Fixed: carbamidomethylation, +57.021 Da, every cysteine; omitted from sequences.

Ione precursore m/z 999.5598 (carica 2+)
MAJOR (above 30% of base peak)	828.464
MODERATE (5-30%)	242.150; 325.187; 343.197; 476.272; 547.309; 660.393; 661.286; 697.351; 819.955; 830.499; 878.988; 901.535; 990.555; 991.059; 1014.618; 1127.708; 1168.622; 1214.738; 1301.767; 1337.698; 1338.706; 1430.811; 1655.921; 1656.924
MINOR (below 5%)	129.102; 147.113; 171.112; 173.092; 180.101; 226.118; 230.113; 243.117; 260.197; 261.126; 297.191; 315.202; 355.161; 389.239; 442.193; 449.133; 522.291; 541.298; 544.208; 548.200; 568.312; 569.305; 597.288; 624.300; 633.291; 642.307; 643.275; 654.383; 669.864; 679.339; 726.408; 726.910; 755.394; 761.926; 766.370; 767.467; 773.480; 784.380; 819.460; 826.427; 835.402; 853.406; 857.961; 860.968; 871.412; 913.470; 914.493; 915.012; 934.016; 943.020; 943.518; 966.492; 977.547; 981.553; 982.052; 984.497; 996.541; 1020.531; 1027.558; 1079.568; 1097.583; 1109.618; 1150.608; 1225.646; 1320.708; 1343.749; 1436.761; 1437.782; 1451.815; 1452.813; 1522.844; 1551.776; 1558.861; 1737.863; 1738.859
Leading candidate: LGATPQESSLLAGILASELK
ID confidence: 99%
Modified residues: none
Calculated mass: 1997.1045 Da
Share of listed intensity explained: 81%
Cleavages seen: 19 of 19
Observed mass: 1997.105 Da
Order not shown by the fragments: none
Peak annotations: 129.102 is y1-H2O; 147.113 is y1; 171.112 is b2; 173.092 is internal AT; 226.118 is internal PQ; 230.113 is internal GAT; 242.150 is b3; 260.197 is y2; 315.202 is a4; 325.187 is b4-H2O; 343.197 is b4; 355.161 is internal PQE; 389.239 is y3; 442.193 is internal PQES; 476.272 is y4; 547.309 is y5; 568.312 is b6; 642.307 is internal PQESSL; 660.393 is y6; 679.339 is b7-H2O; 697.351 is b7; 766.370 is b8-H2O; 773.480 is y7; 784.380 is b8; 819.460 is y16-H2O^2; 819.955 is y16-NH3^2; 828.464 is y16^2; 830.499 is y8; 853.406 is b9-H2O; 871.412 is b9; 878.988 is y17^2; 901.535 is y9; 934.016 is y19-H2O^2; 943.020 is y19^2; 943.518 is y19^2 isotope; 966.492 is b10-H2O; 984.497 is b10; 990.555 is parent-H2O^2; 991.059 is parent-H2O^2 isotope; 1014.618 is y10; 1079.568 is b11-H2O; 1097.583 is b11; 1127.708 is y11; 1150.608 is b12-H2O; 1168.622 is b12; 1214.738 is y12; 1225.646 is b13; 1301.767 is y13; 1320.708 is b14-H2O; 1430.811 is y14; 1451.815 is b15; 1452.813 is b15 isotope; 1522.844 is b16; 1558.861 is y15; 1655.921 is y16; 1656.924 is y16 isotope

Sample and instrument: Experimental condition: run type: standard. Ion dissociation was performed by HCD. Material: synthetic peptides.